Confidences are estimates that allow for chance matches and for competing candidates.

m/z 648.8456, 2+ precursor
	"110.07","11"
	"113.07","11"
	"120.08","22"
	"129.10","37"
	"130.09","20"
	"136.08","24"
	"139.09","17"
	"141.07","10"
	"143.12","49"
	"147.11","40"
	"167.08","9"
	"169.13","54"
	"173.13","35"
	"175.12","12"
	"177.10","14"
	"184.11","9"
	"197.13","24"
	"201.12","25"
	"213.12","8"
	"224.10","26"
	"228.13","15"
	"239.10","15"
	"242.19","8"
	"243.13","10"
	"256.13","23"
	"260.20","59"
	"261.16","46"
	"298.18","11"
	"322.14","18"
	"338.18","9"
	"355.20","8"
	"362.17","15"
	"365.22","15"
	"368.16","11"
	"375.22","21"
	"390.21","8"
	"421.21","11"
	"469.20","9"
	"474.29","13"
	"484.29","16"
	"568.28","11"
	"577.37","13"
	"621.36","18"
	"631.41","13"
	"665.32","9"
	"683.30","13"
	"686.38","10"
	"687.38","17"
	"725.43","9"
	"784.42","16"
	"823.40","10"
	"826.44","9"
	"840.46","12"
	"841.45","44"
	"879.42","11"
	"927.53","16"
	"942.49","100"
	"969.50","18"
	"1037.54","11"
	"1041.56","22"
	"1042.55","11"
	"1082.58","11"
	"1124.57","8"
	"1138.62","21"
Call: [Carbamidomethyl]-TPVTGYFVDLK
Probability: 80%
Measured neutral mass: 1295.677 Da
Fragment ions: {"147.11": "y1", "260.20": "y2", "375.22": "y3", "474.29": "y4", "621.36": "y5", "784.42": "y6", "841.45": "y7", "942.49": "y8", "1041.56": "y9", "1138.62": "y10", "256.13": "b2", "355.20": "b3", "823.40": "b7", "129.10": "y1-H2O", "130.09": "y1-NH3", "242.19": "y2-H2O", "228.13": "a2", "298.18": "int(PVT)", "322.14": "int(TGY)", "362.17": "int(FVD)", "368.16": "int(GYF)", "421.21": "int(VTGY)", "120.08": "immonium F", "136.08": "immonium Y"}

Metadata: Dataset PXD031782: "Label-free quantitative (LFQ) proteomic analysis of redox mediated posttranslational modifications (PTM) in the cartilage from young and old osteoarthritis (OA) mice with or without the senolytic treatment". The sample was sourced from Mus musculus. Sample details: strain: C57BL/6; material: knee joint cartilage; health: osteoarthritis (anterior cruciate ligament transection). Proteolysis was carried out with trypsin. Instrument | Q Exactive HF.